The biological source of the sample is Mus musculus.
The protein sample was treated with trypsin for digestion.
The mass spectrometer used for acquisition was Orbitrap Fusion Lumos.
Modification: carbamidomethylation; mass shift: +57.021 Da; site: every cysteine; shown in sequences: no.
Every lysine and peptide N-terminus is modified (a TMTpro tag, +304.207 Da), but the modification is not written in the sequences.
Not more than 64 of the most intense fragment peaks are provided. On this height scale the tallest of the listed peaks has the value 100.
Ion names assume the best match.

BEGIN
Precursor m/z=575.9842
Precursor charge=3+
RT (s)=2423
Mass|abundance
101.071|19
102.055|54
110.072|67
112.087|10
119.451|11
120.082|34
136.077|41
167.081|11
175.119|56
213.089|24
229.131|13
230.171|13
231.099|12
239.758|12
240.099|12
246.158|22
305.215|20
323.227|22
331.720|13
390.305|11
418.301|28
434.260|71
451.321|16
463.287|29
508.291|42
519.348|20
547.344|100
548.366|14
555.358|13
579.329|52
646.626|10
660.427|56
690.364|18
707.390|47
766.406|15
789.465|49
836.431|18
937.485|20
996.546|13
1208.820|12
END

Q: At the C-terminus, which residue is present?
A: Arginine, i.e. R.

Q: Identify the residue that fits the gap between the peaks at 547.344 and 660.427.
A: It works out to 113.083, which fits leucine or isoleucine (L/I) (residue mass 113.084).

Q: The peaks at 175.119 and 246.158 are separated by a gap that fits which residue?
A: Peak-to-peak difference 71.039; matches alanine (A), residue mass 71.037.

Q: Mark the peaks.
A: 175.119 is y(1) +R, 246.158 is y(2) +A, 508.291 is y(4) +YV, 579.329 is y(5) +A, 707.390 is y(6) +Q, 836.431 is y(7) +E, 937.485 is y(8) +T, 434.260 is b(1) +E, 547.344 is b(2) +L, 660.427 is b(3) +L, 789.465 is b(4) +E, 229.131 is y(2)-NH3, 690.364 is y(6)-NH3, 519.348 is a(2), 213.089 is internal ET-H2O, 231.099 is internal ET, 101.071 is immonium Q, 102.055 is immonium E, 112.087 is immonium R-NH3, 136.077 is immonium Y, 305.215 is whole tag

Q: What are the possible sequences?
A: ELLETEQAYVAR
Confidence: 0.99

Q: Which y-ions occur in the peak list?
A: y1, y2, y4, y5, y6, y7 and y8.

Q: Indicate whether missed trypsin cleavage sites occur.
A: None were missed.

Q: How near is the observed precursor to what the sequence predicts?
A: From the calculated m/z, 575.9829, an error of +2.2 ppm follows.

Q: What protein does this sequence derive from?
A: FYVE, RhoGEF and PH domain-containing protein 2 (Fgd2, Q8BY35), residues 109 to 120.